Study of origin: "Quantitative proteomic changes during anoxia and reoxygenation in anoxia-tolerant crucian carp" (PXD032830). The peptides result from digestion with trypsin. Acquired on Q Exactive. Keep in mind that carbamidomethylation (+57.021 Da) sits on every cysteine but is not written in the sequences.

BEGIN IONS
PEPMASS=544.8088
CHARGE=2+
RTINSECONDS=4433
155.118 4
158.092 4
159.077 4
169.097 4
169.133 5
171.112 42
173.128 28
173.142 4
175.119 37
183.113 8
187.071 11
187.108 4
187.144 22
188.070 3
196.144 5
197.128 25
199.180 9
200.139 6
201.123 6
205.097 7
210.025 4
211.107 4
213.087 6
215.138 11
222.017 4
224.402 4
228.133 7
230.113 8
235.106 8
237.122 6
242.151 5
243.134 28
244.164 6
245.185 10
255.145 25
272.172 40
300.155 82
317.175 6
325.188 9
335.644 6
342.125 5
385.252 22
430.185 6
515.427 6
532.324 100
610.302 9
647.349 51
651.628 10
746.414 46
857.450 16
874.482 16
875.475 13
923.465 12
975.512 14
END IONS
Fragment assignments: y1 at 175.119, y2 at 272.172, y3 at 385.252, y4 at 532.324, y5 at 647.349, y6 at 746.414, y7 at 874.482, y8 at 975.512, b2 at 215.138, y1-NH3 at 158.092, y2-NH3 at 255.145, y7-NH3 at 857.450, b2-H2O at 197.128, b3-H2O at 325.188, a2 at 187.144, internal QV-CO at 200.139, internal QV at 228.133, internal TQ at 230.113
Call: ITQVDFLPR (0.99)
Chemical formula: C50H81N13O14; Theoretical neutral mass: 1087.6026 Da; Precursor mass error: +0.4 ppm; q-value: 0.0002